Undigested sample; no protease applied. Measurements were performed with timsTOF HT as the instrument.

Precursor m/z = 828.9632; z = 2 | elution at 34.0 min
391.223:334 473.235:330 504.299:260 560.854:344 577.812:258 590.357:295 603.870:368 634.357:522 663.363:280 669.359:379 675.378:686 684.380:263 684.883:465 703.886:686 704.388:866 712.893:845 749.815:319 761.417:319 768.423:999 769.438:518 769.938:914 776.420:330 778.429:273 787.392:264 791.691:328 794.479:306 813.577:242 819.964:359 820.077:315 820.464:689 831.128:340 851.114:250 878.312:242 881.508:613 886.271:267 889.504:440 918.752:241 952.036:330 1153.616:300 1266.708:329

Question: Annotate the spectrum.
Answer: y4 (391.223), y5 +I (504.299), y8 +SGQ (776.420), y9 +L (889.504), b5 (473.235), b7 +PV (669.359), b8 +V (768.423), b9 +L (881.508), b12 +SGQ (1153.616), b13 +I (1266.708), b14++ +T (684.380), b15++ +G (712.893), b16++ +L (769.438), b14-H2O++ (675.378), b15-H2O++ (703.886), b15-NH3++ (704.388), p-H2O++ (819.964), p-NH3++ (820.464), b16++ isotope (769.938)

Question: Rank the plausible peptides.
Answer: KASGEPVVLSGQITGLT, 99%

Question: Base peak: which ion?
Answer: m/z 768.423 = b8; the first 8 residues (KASGEPVV), charge 1+.

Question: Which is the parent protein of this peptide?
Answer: Superoxide dismutase [Cu-Zn] (Sod1, P08228), residues 24 to 40.

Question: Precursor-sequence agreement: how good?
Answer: The mass error is +1.5 ppm, as the calculated m/z is 828.9620.